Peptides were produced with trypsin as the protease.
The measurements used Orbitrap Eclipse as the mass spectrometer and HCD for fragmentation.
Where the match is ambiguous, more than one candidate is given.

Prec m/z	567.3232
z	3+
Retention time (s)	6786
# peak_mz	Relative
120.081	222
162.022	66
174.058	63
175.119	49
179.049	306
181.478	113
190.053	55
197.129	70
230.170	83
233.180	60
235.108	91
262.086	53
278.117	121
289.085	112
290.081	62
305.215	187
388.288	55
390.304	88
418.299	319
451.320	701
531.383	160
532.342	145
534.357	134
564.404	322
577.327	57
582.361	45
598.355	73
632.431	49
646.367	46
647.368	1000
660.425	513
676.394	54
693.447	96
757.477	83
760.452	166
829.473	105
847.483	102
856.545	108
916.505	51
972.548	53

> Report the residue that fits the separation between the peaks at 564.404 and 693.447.
Difference 129.043, in line with glutamate (E) (residue mass 129.043).

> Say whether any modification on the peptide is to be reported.
Yes; a TMTpro tag on the N-terminus, carbamidomethylation on C6 and a TMTpro tag on K9.

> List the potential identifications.
(tmtpro)-LNDLSC(cam)ELK(tmtpro) (99%)

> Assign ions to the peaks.
ion	m/z
b3	647.368
y1	451.320
y2	564.404
b1	418.299
intact tag	305.215
b4	760.452
b2	532.342
b5-H2O	829.473
b5	847.483
y3	693.447
a1	390.304
int(C(cam)E)	290.081
int(C(cam)E-CO)	262.086

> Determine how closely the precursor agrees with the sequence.
We calculate m/z 567.3230, so the error is +0.4 ppm.

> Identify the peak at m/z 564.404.
At m/z 564.404 the ion is y2, which denotes the last 2 residues (LK), charge 1+.

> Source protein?
Myomegalin (Pde4dip, Q80YT7, Mus musculus), residues 262 to 270.